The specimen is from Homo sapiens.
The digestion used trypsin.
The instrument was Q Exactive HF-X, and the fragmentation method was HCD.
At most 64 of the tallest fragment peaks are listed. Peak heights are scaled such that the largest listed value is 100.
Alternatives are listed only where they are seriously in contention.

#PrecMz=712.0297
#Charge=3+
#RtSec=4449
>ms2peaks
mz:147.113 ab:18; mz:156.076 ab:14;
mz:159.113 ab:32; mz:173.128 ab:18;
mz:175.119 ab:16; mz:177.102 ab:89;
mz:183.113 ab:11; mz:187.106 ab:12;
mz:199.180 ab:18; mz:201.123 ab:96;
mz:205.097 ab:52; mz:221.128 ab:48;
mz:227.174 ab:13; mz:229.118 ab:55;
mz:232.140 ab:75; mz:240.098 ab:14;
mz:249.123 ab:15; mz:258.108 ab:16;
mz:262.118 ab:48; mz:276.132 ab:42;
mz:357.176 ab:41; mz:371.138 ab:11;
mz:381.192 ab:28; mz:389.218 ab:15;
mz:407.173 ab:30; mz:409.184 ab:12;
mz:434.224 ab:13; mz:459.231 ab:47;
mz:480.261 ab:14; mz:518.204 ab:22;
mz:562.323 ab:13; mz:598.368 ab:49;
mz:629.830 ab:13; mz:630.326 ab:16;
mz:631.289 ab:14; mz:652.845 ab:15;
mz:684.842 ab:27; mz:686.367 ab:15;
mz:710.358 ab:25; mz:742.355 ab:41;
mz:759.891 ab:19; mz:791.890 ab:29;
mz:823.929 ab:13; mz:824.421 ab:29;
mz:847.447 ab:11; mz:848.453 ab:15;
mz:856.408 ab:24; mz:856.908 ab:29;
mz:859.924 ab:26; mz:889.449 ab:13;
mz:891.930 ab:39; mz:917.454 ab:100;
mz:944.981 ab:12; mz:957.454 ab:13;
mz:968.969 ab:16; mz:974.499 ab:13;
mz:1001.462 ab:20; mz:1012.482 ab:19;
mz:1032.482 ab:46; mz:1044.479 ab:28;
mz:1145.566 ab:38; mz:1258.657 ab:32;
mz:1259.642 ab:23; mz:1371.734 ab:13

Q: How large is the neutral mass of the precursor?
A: From (m/z − 1.00728) × 3 we get 2133.067 Da.

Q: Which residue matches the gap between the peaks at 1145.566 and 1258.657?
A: The spacing comes out at 113.091. That corresponds to leucine or isoleucine (L/I), residue mass 113.084.

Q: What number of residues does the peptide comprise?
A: Residues: 18.

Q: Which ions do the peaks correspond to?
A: 147.113 y_1; 201.123 a_2; 229.118 b_2; 357.176 b_3; 389.218 internal FQI; 407.173 internal QMF; 434.224 y_4; 459.231 y_8 2+; 562.323 y_5; 629.830 y_11 2+; 630.326 y_11 2+ iso1; 686.367 y_12 2+; 823.929 y_14 2+; 889.449 y_15 2+; 917.454 y_8; 1032.482 y_9; 1145.566 y_10; 1258.657 y_11; 1371.734 y_12

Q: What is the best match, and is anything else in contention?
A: VEQMFQILLDPEEKGTEK, 0.99